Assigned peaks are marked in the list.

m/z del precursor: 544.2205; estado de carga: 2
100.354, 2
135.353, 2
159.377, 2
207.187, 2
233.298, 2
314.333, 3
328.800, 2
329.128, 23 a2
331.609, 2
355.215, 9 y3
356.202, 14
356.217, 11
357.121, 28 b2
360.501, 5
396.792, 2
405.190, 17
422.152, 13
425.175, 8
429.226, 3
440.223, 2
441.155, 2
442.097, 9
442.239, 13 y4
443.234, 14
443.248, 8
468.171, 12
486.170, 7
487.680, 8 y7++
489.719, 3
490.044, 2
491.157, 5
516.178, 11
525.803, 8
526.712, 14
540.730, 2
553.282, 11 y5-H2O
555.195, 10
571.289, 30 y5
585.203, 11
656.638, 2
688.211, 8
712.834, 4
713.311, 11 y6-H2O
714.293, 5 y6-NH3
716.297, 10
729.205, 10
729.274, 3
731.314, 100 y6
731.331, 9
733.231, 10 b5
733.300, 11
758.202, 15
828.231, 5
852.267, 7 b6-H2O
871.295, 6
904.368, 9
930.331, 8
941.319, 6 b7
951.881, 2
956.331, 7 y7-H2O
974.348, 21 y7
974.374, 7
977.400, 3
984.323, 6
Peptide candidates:
1. LY[Phospho]C[Carbamidomethyl]ESHAK (99%)
Elemental formula: C43H67N12O17PS; Monoisotopic mass: 1086.4205 Da; Intensity explained: 47%; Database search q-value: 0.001; Protein match: PDZ and LIM domain protein 4 (PDLIM4, P50479); Residues: 300-307; Measured neutral mass: 1086.426 Da

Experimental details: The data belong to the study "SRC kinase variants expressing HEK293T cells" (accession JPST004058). Organism of origin: Homo sapiens. The peptides result from digestion with trypsin.